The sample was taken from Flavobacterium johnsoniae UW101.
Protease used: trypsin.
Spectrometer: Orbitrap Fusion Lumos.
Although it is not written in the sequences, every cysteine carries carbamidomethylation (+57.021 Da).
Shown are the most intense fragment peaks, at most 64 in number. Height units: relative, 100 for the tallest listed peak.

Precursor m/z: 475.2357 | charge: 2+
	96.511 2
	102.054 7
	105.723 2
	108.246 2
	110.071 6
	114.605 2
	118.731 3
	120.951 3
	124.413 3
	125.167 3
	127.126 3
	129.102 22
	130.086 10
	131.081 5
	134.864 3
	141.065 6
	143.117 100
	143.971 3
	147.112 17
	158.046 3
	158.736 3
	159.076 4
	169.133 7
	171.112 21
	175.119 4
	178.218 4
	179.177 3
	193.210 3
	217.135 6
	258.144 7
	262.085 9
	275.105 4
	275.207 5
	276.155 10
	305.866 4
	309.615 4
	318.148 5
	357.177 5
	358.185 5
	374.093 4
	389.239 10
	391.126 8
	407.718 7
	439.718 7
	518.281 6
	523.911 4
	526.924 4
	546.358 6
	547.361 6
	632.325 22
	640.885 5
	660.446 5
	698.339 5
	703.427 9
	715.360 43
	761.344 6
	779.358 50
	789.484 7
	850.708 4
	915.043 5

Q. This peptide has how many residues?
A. Number of residues: 8.

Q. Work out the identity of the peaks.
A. 102.054 [Imm-E] | 129.102 [y1-H2O] | 130.086 [y1-NH3] | 143.117 [a2] | 147.112 [y1] | 171.112 [b2] | 258.144 [y2-H2O] | 262.085 [internal M(ox)N] | 276.155 [y2] | 318.148 [b3] | 357.177 [internal NEL] | 389.239 [y3] | 391.126 [internal M(ox)NE] | 407.718 [y7-CH4SO++] | 439.718 [y7++] | 518.281 [y4] | 632.325 [y5] | 715.360 [y6-CH4SO] | 761.344 [y6-H2O] | 779.358 [y6]

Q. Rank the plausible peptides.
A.
  AVM(ox)NELEK, probability 0.99